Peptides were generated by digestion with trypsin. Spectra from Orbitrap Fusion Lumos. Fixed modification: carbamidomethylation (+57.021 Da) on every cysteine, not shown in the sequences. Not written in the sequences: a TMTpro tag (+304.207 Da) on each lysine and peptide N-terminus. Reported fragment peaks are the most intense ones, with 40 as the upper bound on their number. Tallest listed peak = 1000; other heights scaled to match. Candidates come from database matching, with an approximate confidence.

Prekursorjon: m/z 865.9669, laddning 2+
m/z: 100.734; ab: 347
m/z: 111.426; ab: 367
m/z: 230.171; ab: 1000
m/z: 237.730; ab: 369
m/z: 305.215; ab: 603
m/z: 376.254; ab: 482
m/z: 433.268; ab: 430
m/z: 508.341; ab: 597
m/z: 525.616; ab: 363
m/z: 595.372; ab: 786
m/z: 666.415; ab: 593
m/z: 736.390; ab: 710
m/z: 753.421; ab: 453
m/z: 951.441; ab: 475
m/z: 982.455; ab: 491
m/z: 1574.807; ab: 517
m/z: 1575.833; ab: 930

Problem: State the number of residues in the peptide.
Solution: Its length is 12 residues.

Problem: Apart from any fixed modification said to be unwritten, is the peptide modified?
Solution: No reportable modification.

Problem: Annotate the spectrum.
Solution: y2 +GK at 508.341 | y3 +S at 595.372 | y4 +A at 666.415 | b1 +A at 376.254 | b2 +G at 433.268 | b5 +SSE at 736.390 | intact tag at 305.215

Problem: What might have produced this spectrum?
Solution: AGSSEQSNASGK - 99%

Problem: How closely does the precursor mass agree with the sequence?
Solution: Referenced to the computed m/z of 865.9619, the error is +5.8 ppm.

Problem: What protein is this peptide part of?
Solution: Ribosome quality control complex subunit TCF25 (Tcf25, Q8R3L2), residues 113 to 124.